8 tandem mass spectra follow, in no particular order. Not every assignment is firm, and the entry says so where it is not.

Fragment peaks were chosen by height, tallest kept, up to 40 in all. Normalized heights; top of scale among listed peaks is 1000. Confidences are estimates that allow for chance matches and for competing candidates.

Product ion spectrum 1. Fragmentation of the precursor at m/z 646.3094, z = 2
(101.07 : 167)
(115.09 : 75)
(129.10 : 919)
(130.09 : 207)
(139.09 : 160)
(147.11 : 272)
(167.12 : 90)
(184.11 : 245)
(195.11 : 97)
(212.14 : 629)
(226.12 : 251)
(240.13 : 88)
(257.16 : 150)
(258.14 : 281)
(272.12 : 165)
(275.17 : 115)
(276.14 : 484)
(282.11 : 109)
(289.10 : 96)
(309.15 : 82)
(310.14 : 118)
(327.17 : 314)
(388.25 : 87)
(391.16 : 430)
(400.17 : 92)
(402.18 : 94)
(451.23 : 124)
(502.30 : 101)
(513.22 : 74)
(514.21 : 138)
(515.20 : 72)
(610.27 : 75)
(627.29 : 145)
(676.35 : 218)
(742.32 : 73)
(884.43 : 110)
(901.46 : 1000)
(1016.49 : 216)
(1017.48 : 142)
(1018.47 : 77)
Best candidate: M[Oxidation]KDPQC[Propionamide]NLQK
Reliability: 90%
Modified residues: oxidation on M1 and propionamide on C6
Calculated monoisotopic mass: 1290.6060 Da
Stretches of unproven order: M1-K2, P4-Q5
Annotated peaks: 101.07: imm(Q) | 129.10: y1-H2O | 130.09: y1-NH3 | 147.11: y1 | 212.14: b2-CH4SO | 226.12: internal PQ | 257.16: y2-H2O | 258.14: y2-NH3 | 275.17: y2 | 276.14: b2 | 289.10: internal C[Propionamide]N | 327.17: b3-CH4SO | 388.25: y3 | 391.16: b3 | 400.17: internal PQC[Propionamide] | 402.18: internal C[Propionamide]NL | 451.23: y7(2+) | 502.30: y4 | 514.21: internal PQC[Propionamide]N | 627.29: internal PQC[Propionamide]NL | 676.35: y5 | 884.43: y7-NH3 | 901.46: y7 | 1016.49: y8

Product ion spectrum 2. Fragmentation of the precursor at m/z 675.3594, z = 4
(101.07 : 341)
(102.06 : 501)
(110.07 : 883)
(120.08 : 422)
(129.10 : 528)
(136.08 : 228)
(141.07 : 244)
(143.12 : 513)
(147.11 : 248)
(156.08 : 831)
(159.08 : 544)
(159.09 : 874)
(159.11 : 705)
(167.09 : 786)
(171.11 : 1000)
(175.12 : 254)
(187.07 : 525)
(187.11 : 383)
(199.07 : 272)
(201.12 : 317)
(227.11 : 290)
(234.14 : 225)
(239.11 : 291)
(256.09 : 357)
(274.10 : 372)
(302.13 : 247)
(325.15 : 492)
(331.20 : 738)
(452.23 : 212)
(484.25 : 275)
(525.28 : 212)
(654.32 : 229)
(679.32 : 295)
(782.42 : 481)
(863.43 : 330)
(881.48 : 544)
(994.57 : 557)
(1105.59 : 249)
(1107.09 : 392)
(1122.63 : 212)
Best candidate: LGESVDLNSRYTQLQLVKEH[Carbamidomethyl]PSK
Reliability: 80%
Competing matches: LGESVDLNSRYTQLQLVKE[Carbamidomethyl]HPSK [5%]
These differ only in where the modification sits.
Annotated peaks, assuming the first: 101.07: imm(Q) | 102.06: imm(E) | 110.07: imm(H) | 129.10: y1-H2O | 136.08: imm(Y) | 143.12: a2 | 147.11: y1 | 171.11: b2 | 234.14: y2 | 256.09: internal GES-H2O | 274.10: internal GES | 302.13: internal SVD | 331.20: y3 | 452.23: internal KEH[Carbamidomethyl] | 525.28: y4 | 654.32: y5 | 782.42: y6 | 881.48: y7 | 994.57: y8 | 1105.59: y9-NH3 | 1107.09: y18(2+) | 1122.63: y9

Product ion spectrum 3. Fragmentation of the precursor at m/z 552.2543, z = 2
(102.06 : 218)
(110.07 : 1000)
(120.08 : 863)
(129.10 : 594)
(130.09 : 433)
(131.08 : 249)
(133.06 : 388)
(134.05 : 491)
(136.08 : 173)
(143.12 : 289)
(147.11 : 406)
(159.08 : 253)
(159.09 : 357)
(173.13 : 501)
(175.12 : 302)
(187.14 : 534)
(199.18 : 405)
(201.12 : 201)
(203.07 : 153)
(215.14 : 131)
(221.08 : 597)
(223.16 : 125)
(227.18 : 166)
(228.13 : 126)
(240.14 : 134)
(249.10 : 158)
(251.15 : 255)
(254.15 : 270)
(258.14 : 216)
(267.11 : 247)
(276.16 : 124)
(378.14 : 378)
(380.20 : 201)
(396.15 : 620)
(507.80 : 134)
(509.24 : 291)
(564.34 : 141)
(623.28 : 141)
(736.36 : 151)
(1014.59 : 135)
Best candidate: GGIEEHLFSD
Reliability: 99%
Modified residues: none
Calculated monoisotopic mass: 1102.4931 Da
Cleavage: one end was not made by the enzyme
Stretches of unproven order: G1-I3, E4-H6
Annotated peaks: 102.06: imm(E) | 110.07: imm(H) | 120.08: imm(F) | 134.05: y1 | 203.07: y2-H2O | 221.08: y2 | 228.13: b3 | 378.14: internal EEH-H2O | 380.20: internal EHL | 396.15: internal EEH | 509.24: internal IEEH | 623.28: b6 | 736.36: b7

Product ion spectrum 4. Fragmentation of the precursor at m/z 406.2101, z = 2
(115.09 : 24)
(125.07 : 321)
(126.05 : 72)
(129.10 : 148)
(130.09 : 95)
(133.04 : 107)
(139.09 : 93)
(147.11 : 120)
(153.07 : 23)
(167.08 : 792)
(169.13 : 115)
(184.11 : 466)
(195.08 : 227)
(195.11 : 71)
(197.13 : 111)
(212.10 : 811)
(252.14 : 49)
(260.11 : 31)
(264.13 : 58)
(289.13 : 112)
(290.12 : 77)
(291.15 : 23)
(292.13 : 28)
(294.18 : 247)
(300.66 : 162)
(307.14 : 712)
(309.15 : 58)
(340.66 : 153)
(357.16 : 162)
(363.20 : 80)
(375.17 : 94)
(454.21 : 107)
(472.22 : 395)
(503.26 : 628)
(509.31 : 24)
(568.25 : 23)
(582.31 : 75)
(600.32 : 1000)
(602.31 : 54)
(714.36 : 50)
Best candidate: PNPPVC[Carbamidomethyl]K
Reliability: 98%
Modified residues: carbamidomethylation on C6
Calculated monoisotopic mass: 810.4058 Da
Cleavage: one end was not made by the enzyme
Stretches of unproven order: P4-V5
Annotated peaks: 129.10: y1-H2O | 130.09: y1-NH3 | 133.04: imm(C(cam)) | 147.11: y1 | 169.13: internal PV-CO | 184.11: a2 | 195.08: b2-NH3 | 195.11: internal PP | 197.13: internal PV | 212.10: b2 | 252.14: y4(2+) | 260.11: internal VC[Carbamidomethyl] | 289.13: y2-H2O | 290.12: y2-NH3 | 291.15: b3-H2O | 292.13: b3-NH3 | 294.18: internal PPV | 300.66: y5(2+) | 307.14: y2 | 309.15: b3 | 357.16: internal PVC[Carbamidomethyl] | 454.21: internal PPVC[Carbamidomethyl] | 503.26: y4 | 600.32: y5 | 714.36: y6

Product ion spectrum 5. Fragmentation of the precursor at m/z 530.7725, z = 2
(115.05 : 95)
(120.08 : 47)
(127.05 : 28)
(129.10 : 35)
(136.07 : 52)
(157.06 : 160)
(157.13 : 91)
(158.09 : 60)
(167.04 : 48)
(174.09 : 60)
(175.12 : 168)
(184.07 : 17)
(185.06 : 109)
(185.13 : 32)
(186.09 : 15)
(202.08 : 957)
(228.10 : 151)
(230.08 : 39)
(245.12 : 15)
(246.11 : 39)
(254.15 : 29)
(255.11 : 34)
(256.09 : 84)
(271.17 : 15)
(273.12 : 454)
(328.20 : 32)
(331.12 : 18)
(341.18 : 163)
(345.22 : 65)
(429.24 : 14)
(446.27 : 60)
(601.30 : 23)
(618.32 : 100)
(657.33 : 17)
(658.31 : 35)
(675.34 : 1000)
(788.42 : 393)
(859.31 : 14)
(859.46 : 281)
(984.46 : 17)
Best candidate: SNALGD[Carbamidomethyl]TGLR
Reliability: 90%
Modified residues: carbamidomethylation on D6
Calculated monoisotopic mass: 1059.5309 Da
Stretches of unproven order: S1-N2, G8-L9
Annotated peaks: 157.13: internal AL-CO | 158.09: y1-NH3 | 174.09: a2 | 175.12: y1 | 184.07: b2-H2O | 185.06: b2-NH3 | 185.13: internal AL | 186.09: internal NA | 202.08: b2 | 230.08: internal GD[Carbamidomethyl] | 245.12: a3 | 255.11: b3-H2O | 256.09: b3-NH3 | 271.17: y2-NH3 | 273.12: b3 | 328.20: y3-NH3 | 331.12: internal GD[Carbamidomethyl]T | 345.22: y3 | 429.24: y4-NH3 | 446.27: y4 | 601.30: y5-NH3 | 618.32: y5 | 657.33: y6-H2O | 658.31: y6-NH3 | 675.34: y6 | 788.42: y7 | 859.46: y8

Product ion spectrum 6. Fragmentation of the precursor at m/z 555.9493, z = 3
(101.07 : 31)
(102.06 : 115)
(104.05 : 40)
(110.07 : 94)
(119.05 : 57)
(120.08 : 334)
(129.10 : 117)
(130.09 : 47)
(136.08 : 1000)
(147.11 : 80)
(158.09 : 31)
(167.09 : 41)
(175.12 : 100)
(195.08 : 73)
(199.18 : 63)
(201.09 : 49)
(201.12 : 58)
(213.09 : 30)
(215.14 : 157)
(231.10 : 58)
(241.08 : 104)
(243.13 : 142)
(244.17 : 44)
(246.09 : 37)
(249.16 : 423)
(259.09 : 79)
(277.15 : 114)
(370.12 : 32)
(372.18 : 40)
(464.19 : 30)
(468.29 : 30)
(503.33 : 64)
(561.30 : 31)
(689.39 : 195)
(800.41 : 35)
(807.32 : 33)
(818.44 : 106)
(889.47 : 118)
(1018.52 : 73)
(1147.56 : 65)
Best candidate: YLLEEEAEGETVRK
Reliability: 99%
Modified residues: none
Calculated monoisotopic mass: 1664.8257 Da
Cleavage: one end was not made by the enzyme
Stretches of unproven order: Y1-L2, L3-E4, G9-E10, T11-R13
Annotated peaks: 102.06: imm(E) | 129.10: y1-H2O | 130.09: y1-NH3 | 136.08: imm(Y) | 147.11: y1 | 201.09: internal EA | 201.12: internal TV | 213.09: internal ET-H2O | 215.14: internal LE-CO | 231.10: internal ET | 241.08: internal EE-H2O | 243.13: internal LE | 249.16: a2 | 259.09: internal EE | 277.15: b2 | 372.18: internal LEE | 503.33: y4 | 689.39: y6 | 818.44: y7 | 889.47: y8 | 1018.52: y9 | 1147.56: y10

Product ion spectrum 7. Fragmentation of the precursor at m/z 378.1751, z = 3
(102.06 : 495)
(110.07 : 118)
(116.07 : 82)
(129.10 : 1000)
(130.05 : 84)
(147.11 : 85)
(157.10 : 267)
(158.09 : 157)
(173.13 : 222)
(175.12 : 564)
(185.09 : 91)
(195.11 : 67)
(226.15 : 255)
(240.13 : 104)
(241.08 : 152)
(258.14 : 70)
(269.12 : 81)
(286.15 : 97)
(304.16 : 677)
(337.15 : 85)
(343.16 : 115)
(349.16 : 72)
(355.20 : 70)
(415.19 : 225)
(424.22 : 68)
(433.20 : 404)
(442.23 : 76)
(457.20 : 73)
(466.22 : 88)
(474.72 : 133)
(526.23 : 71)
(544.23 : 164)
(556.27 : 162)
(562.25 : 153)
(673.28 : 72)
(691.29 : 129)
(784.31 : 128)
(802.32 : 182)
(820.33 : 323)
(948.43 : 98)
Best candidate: SPKEEEEER
Reliability: 99%
Modified residues: none
Calculated monoisotopic mass: 1131.5044 Da
Cleavage: one end was not made by the enzyme
Stretches of unproven order: none
Annotated peaks: 102.06: imm(E) | 157.10: b3(2+) | 158.09: y1-NH3 | 175.12: y1 | 185.09: b2 | 226.15: internal PK | 240.13: internal KE-H2O | 258.14: internal KE | 286.15: y2-H2O | 304.16: y2 | 349.16: y8(3+) | 355.20: internal PKE | 415.19: y3-H2O | 424.22: b4-H2O | 433.20: y3 | 442.23: b4 | 474.72: y7(2+) | 544.23: y4-H2O | 562.25: y4 | 673.28: y5-H2O | 691.29: y5 | 802.32: y6-H2O | 820.33: y6 | 948.43: y7

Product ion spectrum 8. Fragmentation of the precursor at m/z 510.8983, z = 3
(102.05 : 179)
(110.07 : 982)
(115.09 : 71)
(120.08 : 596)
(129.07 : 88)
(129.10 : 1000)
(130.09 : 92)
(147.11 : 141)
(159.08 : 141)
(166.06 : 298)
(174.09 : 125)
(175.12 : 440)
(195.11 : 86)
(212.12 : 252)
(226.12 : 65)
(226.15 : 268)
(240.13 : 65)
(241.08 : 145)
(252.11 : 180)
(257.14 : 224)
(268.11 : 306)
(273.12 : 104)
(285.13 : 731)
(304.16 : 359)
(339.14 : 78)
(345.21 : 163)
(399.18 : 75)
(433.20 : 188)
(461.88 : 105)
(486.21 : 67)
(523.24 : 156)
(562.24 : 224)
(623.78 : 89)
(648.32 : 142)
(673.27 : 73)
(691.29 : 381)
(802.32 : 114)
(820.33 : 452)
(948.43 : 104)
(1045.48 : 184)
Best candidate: FHNSPKEEEEER
Reliability: 99%
Modified residues: none
Calculated monoisotopic mass: 1529.6746 Da
Cleavage: one end was not made by the enzyme
Stretches of unproven order: none
Annotated peaks: 102.05: imm(E) | 110.07: imm(H) | 120.08: imm(F) | 175.12: y1 | 226.15: internal PK | 252.11: internal HN | 257.14: a2 | 285.13: b2 | 304.16: y2 | 339.14: internal HNS | 399.18: b3 | 433.20: y3 | 461.88: y11(3+) | 486.21: b4 | 523.24: y8(2+) | 562.24: y4 | 623.78: y10(2+) | 673.27: y5-H2O | 691.29: y5 | 802.32: y6-H2O | 820.33: y6 | 948.43: y7 | 1045.48: y8

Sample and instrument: Taxon: Mus musculus. enzyme=trypsin. Instrument used: Q Exactive HF. Fragmentation used: HCD.